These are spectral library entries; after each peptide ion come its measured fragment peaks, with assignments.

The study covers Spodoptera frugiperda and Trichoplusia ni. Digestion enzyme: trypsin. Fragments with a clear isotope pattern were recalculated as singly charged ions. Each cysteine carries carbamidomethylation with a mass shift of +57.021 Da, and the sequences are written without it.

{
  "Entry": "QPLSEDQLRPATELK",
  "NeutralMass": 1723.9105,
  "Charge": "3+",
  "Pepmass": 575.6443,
  "mz": [1725.802, 1706.909, 1597.717, 1560.806, 1499.810, 1447.721, 1419.727, 1386.725, 1240.616, 1170.652, 1127.540, 1055.623, 933.477, 927.569, 911.460, 909.522, 842.446, 798.870, 767.413, 741.870, 735.369, 734.375, 691.334, 690.826, 684.861, 659.850, 658.380, 652.294, 650.351, 531.248, 529.315, 463.186, 460.211, 429.200, 399.191, 392.146, 374.137, 358.160, 334.141, 328.131, 294.181, 287.177, 263.103, 262.880, 260.197, 246.156, 245.078, 243.133, 235.108, 219.113, 215.139, 209.093, 208.108, 191.118, 185.129, 181.098, 180.114, 175.118, 173.129, 157.133, 147.113, 130.087, 129.102, 120.081],
  "relInt": [525, 999, 80, 147, 395, 719, 169, 895, 173, 249, 104, 78, 20, 24, 54, 19, 22, 23, 25, 27, 93, 27, 20, 19, 27, 52, 30, 54, 185, 25, 25, 27, 55, 33, 17, 56, 64, 141, 145, 17, 22, 30, 35, 17, 205, 68, 62, 73, 24, 63, 18, 134, 110, 57, 91, 104, 20, 24, 27, 56, 161, 104, 133, 61],
  "ion": ["", "", "", "b14-H2O", "y13", "b13-H2O", "", "y12", "", "y10", "", "y9", "", "y8", "b8", "", "", "", "", "", "", "", "", "", "y12-H2O 2+", "b12-H2O 2+", "y6", "b6-H2O", "y11 2+", "", "", "", "", "", "int. PATE", "", "", "", "", "", "", "", "", "", "y2", "", "int. ED", "int. EL", "", "", "int. EL-CO", "b2-NH3", "b2-H2O", "", "", "", "", "", "", "", "y1", "y1-NH3", "y1-H2O", ""]
}
Match probability: 99%

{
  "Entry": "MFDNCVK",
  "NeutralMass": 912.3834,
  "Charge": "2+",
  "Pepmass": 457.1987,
  "mz": [865.388, 836.362, 792.334, 782.351, 765.328, 764.340, 691.343, 646.248, 635.283, 620.213, 618.254, 617.275, 608.249, 591.225, 545.235, 537.177, 528.208, 520.255, 520.164, 517.243, 509.181, 503.228, 500.217, 496.254, 489.177, 446.167, 431.197, 406.213, 398.167, 394.176, 390.108, 381.142, 380.158, 377.146, 374.150, 362.114, 310.176, 299.099, 283.144, 279.117, 275.081, 263.103, 260.107, 251.122, 247.107, 246.182, 235.109, 232.112, 230.078, 206.100, 203.119, 177.103, 147.113, 136.076, 133.043, 132.081, 130.087, 130.065, 129.103, 120.081],
  "relInt": [45, 18, 52, 999, 47, 15, 17, 14, 780, 15, 61, 12, 27, 23, 43, 98, 12, 300, 10, 19, 34, 42, 17, 12, 23, 73, 11, 124, 91, 65, 179, 15, 10, 50, 29, 22, 28, 111, 63, 42, 48, 32, 18, 639, 28, 66, 11, 28, 33, 232, 14, 15, 92, 11, 44, 32, 34, 16, 37, 140],
  "ion": ["", "", "", "y6", "y6-NH3", "y6-H2O", "", "", "y5", "", "y5-NH3", "y5-H2O", "", "", "", "int. FDNC", "", "y4", "", "", "", "y4-NH3", "", "", "int. DNCV", "", "", "y3", "", "", "int. DNC", "", "", "int. FDN", "int. NCV", "", "", "", "", "b2", "int. NC", "int. FD", "int. CV", "a2", "", "y2", "int. FD-CO", "int. CV-CO", "int. DN", "", "", "", "y1", "", "imm(C(cam))", "", "y1-NH3", "", "y1-H2O", "imm(F)"]
}
Match probability: 99%